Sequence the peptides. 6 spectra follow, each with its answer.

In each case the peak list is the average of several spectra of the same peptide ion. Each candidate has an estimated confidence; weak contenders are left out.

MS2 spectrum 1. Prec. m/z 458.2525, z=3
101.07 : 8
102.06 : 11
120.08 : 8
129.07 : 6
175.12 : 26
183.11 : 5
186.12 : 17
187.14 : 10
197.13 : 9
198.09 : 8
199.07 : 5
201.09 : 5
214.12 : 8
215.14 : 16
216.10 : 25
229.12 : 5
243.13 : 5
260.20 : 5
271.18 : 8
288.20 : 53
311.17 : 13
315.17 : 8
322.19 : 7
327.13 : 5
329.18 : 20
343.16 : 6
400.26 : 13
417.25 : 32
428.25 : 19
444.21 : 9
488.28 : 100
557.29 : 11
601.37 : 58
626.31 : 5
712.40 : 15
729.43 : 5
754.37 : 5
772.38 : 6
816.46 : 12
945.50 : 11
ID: ITNVESQLAEIR
Conf.: 99%
Competing matches: none
Modified residues: none
Order not fixed by the main ion series: I1-T2
Peaks accounted for: 101.07 -> Imm-Q, 102.06 -> Imm-E, 175.12 -> y1, 186.12 -> internal-NV-CO, 187.14 -> a2, 197.13 -> b2-H2O, 198.09 -> internal-TN-H2O, 201.09 -> internal-AE, 214.12 -> internal-NV, 215.14 -> b2, 216.10 -> internal-TN, 229.12 -> internal-VE, 243.13 -> internal-EI, 271.18 -> y2-NH3, 288.20 -> y2, 311.17 -> b3-H2O, 315.17 -> internal-TNV, 329.18 -> b3, 343.16 -> internal-NVE, 400.26 -> a4, 417.25 -> y3, 428.25 -> b4, 444.21 -> internal-TNVE, 488.28 -> y4, 557.29 -> b5, 601.37 -> y5, 626.31 -> b6-H2O, 712.40 -> y6-NH3, 729.43 -> y6, 754.37 -> b7-H2O, 772.38 -> b7, 816.46 -> y7, 945.50 -> y8

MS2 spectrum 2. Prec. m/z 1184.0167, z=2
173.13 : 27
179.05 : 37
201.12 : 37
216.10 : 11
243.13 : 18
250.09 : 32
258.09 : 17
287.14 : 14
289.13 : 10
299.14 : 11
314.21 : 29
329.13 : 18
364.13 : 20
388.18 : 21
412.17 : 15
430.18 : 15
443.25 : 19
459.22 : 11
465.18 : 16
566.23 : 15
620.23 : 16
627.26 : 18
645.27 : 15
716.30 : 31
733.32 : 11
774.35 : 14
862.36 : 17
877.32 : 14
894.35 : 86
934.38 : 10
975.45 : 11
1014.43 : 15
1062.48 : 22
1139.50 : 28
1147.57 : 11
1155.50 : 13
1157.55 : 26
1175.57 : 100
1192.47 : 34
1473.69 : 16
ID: SLLESEDC[Carbamidomethyl]KLPSNPC[Carbamidomethyl]ATTNAC[Carbamidomethyl]
Conf.: 99%
Competing matches: none
Modified residues: carbamidomethylation on C8, carbamidomethylation on C15 and carbamidomethylation on C21
Order not fixed by the main ion series: S1-L2, S5-D7, P11-N13, P14-A16
Peaks accounted for: 173.13 -> a2, 179.05 -> y1, 201.12 -> b2, 216.10 -> internal-TN, 243.13 -> internal-LE, 250.09 -> y2, 258.09 -> internal-PC[Carbamidomethyl], 287.14 -> internal-TNA, 289.13 -> internal-C[Carbamidomethyl]K, 299.14 -> internal-PSN, 314.21 -> b3, 329.13 -> internal-PC[Carbamidomethyl]A, 364.13 -> y3, 388.18 -> internal-ATTN, 430.18 -> internal-PC[Carbamidomethyl]AT, 443.25 -> b4, 465.18 -> y4, 566.23 -> y5, 620.23 -> y6-NH3, 627.26 -> internal-PSNPC[Carbamidomethyl]A, 645.27 -> internal-PC[Carbamidomethyl]ATTN, 774.35 -> b7, 877.32 -> y8-NH3, 894.35 -> y8, 934.38 -> b8, 1062.48 -> b9, 1147.57 -> a10, 1157.55 -> b10-H2O, 1175.57 -> b10, 1192.47 -> y11, 1473.69 -> b13

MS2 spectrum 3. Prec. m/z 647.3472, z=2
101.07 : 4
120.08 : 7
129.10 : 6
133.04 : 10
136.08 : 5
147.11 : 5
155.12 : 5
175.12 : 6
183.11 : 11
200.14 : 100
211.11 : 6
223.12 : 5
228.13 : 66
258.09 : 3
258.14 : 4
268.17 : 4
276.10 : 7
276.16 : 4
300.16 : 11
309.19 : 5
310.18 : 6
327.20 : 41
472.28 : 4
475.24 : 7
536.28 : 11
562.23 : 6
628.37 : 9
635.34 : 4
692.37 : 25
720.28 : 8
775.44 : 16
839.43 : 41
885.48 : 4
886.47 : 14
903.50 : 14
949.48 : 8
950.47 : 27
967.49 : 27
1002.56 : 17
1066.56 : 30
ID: NLVQFGVM[Oxidation]IEK
Conf.: 99%
Competing matches: none
Modified residues: oxidation on M8
Order not fixed by the main ion series: N1-L2, M8-I9
Peaks accounted for: 101.07 -> Imm-Q, 120.08 -> Imm-F, 129.10 -> y1-H2O, 147.11 -> y1, 200.14 -> a2, 211.11 -> b2-NH3, 228.13 -> b2, 258.14 -> y2-H2O, 276.16 -> y2, 309.19 -> b3-H2O, 310.18 -> b3-NH3, 327.20 -> b3, 472.28 -> y4-CH4SO, 475.24 -> y8-H2O²⁺, 536.28 -> y4, 628.37 -> y6-CH4SO, 635.34 -> y5, 692.37 -> y6, 775.44 -> y7-CH4SO, 839.43 -> y7, 903.50 -> y8-CH4SO, 949.48 -> y8-H2O, 950.47 -> y8-NH3, 967.49 -> y8, 1002.56 -> y9-CH4SO, 1066.56 -> y9

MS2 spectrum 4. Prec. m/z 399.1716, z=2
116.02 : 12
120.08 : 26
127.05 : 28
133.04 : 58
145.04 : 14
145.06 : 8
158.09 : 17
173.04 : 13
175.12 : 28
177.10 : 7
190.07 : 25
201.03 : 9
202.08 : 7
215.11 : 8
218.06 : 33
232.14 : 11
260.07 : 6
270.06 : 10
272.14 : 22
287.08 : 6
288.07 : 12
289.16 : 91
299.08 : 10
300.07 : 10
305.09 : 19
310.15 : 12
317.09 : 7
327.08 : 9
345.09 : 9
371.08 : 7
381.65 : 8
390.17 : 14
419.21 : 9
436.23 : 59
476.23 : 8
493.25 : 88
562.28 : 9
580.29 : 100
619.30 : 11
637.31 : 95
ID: C[Carbamidomethyl]GSGFGGR
Conf.: 99%
Competing matches: none
Modified residues: carbamidomethylation on C1
Order not fixed by the main ion series: none
Peaks accounted for: 120.08 -> Imm-F, 127.05 -> internal-GS-H2O, 133.04 -> a1, 145.06 -> internal-GS, 158.09 -> y1-NH3, 175.12 -> y1, 190.07 -> a2, 202.08 -> internal-GSG, 215.11 -> y2-NH3, 218.06 -> b2, 232.14 -> y2, 272.14 -> y3-NH3, 287.08 -> b3-H2O, 289.16 -> y3, 305.09 -> b3, 310.15 -> y7-H2O²⁺, 390.17 -> precursor-H2O²⁺, 419.21 -> y4-NH3, 436.23 -> y4, 476.23 -> y5-NH3, 493.25 -> y5, 562.28 -> y6-H2O, 580.29 -> y6, 619.30 -> y7-H2O, 637.31 -> y7

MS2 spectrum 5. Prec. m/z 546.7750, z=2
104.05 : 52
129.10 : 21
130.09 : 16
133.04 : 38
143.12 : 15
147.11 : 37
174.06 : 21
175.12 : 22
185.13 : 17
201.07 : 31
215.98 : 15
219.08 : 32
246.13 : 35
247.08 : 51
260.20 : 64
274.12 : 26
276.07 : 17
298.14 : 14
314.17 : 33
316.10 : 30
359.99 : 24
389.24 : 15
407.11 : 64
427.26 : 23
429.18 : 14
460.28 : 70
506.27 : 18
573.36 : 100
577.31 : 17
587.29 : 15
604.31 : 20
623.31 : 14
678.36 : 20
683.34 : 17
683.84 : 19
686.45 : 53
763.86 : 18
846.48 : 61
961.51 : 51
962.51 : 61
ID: MDC[Carbamidomethyl]IIAEIK
Conf.: 99%
Competing matches: none
Modified residues: carbamidomethylation on C3
Order not fixed by the main ion series: none
Peaks accounted for: 104.05 -> Imm-M, 129.10 -> y1-H2O, 130.09 -> y1-NH3, 133.04 -> Imm-C(cam), 147.11 -> y1, 185.13 -> internal-IA, 219.08 -> a2, 246.13 -> internal-C[Carbamidomethyl]I-CO, 247.08 -> b2, 260.20 -> y2, 274.12 -> internal-C[Carbamidomethyl]I, 276.07 -> internal-DC[Carbamidomethyl], 314.17 -> internal-IAE, 389.24 -> y3, 407.11 -> b3, 427.26 -> internal-IIAE, 460.28 -> y4, 573.36 -> y5, 686.45 -> y6, 846.48 -> y7, 961.51 -> y8, 962.51 -> y8 isotope

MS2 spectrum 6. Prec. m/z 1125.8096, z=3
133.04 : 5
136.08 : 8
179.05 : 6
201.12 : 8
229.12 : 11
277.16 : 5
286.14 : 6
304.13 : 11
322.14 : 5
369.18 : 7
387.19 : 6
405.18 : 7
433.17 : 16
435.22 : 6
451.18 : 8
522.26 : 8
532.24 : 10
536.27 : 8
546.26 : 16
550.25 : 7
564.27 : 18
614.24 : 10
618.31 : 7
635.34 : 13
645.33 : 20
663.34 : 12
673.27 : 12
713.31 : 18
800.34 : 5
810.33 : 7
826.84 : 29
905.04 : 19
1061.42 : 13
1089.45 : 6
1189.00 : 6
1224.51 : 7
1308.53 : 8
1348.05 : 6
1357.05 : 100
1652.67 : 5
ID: VEGTYLPPC[Carbamidomethyl]C[Carbamidomethyl]VVSC[Carbamidomethyl]TPPSC[Carbamidomethyl]C[Carbamidomethyl]QLHHAQASC[Carbamidomethyl]
Conf.: 90%
Competing matches: none
Modified residues: carbamidomethylation on C9, carbamidomethylation on C10, carbamidomethylation on C14, carbamidomethylation on C19, carbamidomethylation on C20 and carbamidomethylation on C29
Order not fixed by the main ion series: V1-E2, P8-T15, P16-L22, H24-S28
Peaks accounted for: 133.04 -> Imm-C(cam), 136.08 -> Imm-Y, 179.05 -> y1, 201.12 -> a2, 229.12 -> b2, 277.16 -> internal-YL, 286.14 -> b3, 304.13 -> internal-GTY-H2O, 322.14 -> internal-GTY, 369.18 -> b4-H2O, 387.19 -> b4, 435.22 -> internal-GTYL, 451.18 -> internal-EGTY, 522.26 -> a5, 532.24 -> b5-H2O, 550.25 -> b5, 614.24 -> internal-PPC[Carbamidomethyl]C[Carbamidomethyl]V, 635.34 -> a6, 645.33 -> b6-H2O, 663.34 -> b6, 673.27 -> y6, 713.31 -> internal-PPC[Carbamidomethyl]C[Carbamidomethyl]VV, 810.33 -> y7, 826.84 -> y14²⁺, 1308.53 -> y22²⁺, 1348.05 -> y23-H2O²⁺, 1357.05 -> y23²⁺, 1652.67 -> y14

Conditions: The biological source of the sample is Homo sapiens. Fragmentation = HCD.